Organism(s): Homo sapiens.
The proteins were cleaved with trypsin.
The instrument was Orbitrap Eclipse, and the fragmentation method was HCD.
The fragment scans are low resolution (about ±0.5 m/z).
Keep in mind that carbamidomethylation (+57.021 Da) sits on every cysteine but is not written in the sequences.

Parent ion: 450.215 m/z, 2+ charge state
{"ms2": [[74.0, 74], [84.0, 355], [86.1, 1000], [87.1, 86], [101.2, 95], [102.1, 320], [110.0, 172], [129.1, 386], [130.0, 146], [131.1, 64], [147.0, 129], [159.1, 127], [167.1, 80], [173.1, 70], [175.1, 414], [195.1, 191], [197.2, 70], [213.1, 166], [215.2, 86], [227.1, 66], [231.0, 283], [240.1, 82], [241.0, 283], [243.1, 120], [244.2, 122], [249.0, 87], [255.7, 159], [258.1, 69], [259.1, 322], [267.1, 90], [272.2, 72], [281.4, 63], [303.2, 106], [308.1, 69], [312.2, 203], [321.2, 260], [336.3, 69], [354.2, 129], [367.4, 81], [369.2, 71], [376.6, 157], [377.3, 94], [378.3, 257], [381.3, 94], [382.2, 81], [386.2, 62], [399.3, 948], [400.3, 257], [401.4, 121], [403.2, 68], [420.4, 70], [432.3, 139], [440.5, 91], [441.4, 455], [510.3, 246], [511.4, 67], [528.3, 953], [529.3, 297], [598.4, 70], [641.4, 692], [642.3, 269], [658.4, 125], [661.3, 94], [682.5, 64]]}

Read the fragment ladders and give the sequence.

Given a precursor m/z of 450.215 and a charge of 2+, the neutral mass equals 898.415 Da.

y series, read from the C-terminus, starting from water plus a proton (19.018):
y1 175.1: +156.1 = R
y2 312.2: +137.1 = H
y3 399.3: +87.1 = S
y4 528.3: +129.0 = E
y5 641.4: +113.1 = L/I
Spacing between the final y ion and MH+: 258.0 = a mass that would fit E + E

These singly charged ions give only part of the sequence: {258.0}LESHR. L = Leu or Ile.

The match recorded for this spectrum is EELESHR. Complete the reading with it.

Gap 258.0 -> EE (258.085)
The whole peptide comes to 898.414 Da, against 898.415 measured.

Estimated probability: 99%
Annotation:
| m/z | ion |
|---|---|
| 86.1 | immonium L/I |
| 102.1 | a1 |
| 110.0 | immonium H |
| 175.1 | y1 |
| 231.0 | a2 |
| 259.1 | b2 |
| 312.2 | y2 |
| 321.2 | y5 2+ |
| 354.2 | b3-H2O |
| 399.3 | y3 |
| 400.3 | y3 isotope |
| 441.4 | parent-H2O 2+ |
| 510.3 | y4-H2O |
| 511.4 | y4-H2O isotope |
| 528.3 | y4 |
| 529.3 | y4 isotope |
| 641.4 | y5 |
| 642.3 | y5 isotope |